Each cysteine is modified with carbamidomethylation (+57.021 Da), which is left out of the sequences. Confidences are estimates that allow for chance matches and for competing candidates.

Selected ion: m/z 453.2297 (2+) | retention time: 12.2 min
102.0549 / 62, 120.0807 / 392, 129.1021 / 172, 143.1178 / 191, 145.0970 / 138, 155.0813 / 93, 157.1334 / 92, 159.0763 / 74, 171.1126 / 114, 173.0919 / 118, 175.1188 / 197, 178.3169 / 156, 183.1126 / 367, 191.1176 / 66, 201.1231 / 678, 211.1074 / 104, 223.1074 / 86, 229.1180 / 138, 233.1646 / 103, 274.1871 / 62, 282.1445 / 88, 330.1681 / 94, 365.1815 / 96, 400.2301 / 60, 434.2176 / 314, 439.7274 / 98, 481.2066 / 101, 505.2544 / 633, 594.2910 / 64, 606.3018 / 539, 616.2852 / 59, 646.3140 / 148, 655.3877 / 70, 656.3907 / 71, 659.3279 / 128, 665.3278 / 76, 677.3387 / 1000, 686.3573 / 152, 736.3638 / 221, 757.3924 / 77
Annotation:
175.1188 → y1
274.1871 → y2
434.2176 → y3
505.2544 → y4
606.3018 → y5
677.3387 → y6
229.1180 → b2
659.3279 → y6-H2O
330.1681 → y6-H2O^2
211.1074 → b2-H2O
282.1445 → b3-H2O
102.0549 → a1
201.1231 → a2
145.0970 → AT-CO internal
155.0813 → AT-H2O internal
173.0919 → AT internal
Candidate: EVATACVR [99%]
Modifications: only the fixed ones
Chemical formula: C36H64N12O13S
Error: +1.3 ppm
Share of listed intensity explained: 59%
Neutral mass: 904.445 Da
Residues whose order the peaks leave open: E1-V2
Further peaks fit a co-eluting peptide: AVAAISSCK [z=2] - b2 171.1126, y4 481.2066, y5 594.2910, y6 665.3278, y7 736.3638

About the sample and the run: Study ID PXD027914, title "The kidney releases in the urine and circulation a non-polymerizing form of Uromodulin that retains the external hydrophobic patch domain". Sample details: organism: Homo sapiens; method: Orbitrap Fusion Lumos, trypsin digest, EThcD. Protein digestion was performed with trypsin. Fragmentation was done with HCD.